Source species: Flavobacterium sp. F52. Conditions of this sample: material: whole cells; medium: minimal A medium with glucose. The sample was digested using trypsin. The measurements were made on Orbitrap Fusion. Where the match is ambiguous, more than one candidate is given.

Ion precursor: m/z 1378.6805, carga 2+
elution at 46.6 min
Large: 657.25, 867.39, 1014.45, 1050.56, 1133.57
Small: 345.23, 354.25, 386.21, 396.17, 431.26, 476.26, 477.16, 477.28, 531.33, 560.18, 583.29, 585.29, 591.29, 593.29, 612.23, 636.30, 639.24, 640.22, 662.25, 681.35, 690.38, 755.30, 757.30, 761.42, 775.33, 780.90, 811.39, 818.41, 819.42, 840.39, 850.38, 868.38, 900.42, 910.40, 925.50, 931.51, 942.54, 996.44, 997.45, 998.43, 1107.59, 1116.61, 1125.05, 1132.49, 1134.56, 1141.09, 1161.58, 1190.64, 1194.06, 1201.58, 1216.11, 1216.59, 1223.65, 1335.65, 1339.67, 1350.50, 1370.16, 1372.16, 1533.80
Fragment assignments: 345.23 y3, 476.26 y4, 591.29 y5, 818.41 y7, 931.51 y8, 1050.56 y19^2, 1107.59 y20^2, 657.25 b5, 867.39 b7, 1014.45 b8, 639.24 b5-H2O, 640.22 b5-NH3, 850.38 b7-NH3, 996.44 b8-H2O, 997.45 b8-NH3, 1370.16 prec-NH3^2
Rank 1: YYSENPLFP(ox)IANTIADINIDMIGR, 80%; alternatively YYSENPLFPIANTIADINIDM(ox)IGR, 10%
These differ only in where the modification sits.
From protein: Bacterial leucyl aminopeptidase (BB050_02931, A0AAC9D3R1); Position in protein: 194-217; Precursor neutral mass: 2755.346 Da